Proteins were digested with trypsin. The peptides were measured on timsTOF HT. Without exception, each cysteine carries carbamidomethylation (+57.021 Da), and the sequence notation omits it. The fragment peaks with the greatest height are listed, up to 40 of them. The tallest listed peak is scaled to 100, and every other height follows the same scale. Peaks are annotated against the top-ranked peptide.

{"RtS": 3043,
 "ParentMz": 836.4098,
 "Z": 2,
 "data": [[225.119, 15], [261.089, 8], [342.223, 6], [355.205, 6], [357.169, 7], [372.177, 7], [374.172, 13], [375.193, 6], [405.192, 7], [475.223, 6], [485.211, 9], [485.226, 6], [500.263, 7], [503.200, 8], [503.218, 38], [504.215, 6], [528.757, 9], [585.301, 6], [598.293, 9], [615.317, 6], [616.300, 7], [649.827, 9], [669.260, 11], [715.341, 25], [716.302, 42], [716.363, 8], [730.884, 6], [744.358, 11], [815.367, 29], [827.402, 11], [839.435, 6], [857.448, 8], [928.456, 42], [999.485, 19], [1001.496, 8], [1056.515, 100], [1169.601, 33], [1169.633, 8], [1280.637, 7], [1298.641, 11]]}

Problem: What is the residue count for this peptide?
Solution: Its length is 15 residues.

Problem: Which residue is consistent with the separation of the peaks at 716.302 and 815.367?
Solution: The step is 99.065; valine (V) has residue mass 99.068 and matches it.

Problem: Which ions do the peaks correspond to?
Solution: y3 +AHK at 355.205 | y6 +MDD at 716.302 | y7 +V at 815.367 | y8 +I at 928.456 | y9 +A at 999.485 | y10 +G at 1056.515 | y10 2+ at 528.757 | y11 +I at 1169.601 | y11 2+ at 585.301 | y12 +E at 1298.641 | y12 2+ at 649.827 | y13 2+ +M at 715.341 | b3 +EIM at 374.172 | b4 +E at 503.218 | b5 +I at 616.300 | b7 +GA at 744.358 | b8 +I at 857.448 | y12-H2O at 1280.637 | b2-H2O at 225.119 | b4-H2O at 485.211 | b5-H2O at 598.293 | b8-H2O at 839.435 | a4 at 475.223 | a7 at 716.363 | parent-H2O 2+ at 827.402 | ME internal at 261.089

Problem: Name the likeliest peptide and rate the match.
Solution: EIMEIGAIVMDDAHK - very high, 99%

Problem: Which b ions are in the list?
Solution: b3, b4, b5, b7 and b8.

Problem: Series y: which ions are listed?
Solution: y3, y6, y7, y8, y9, y10, y11, y12 and y13.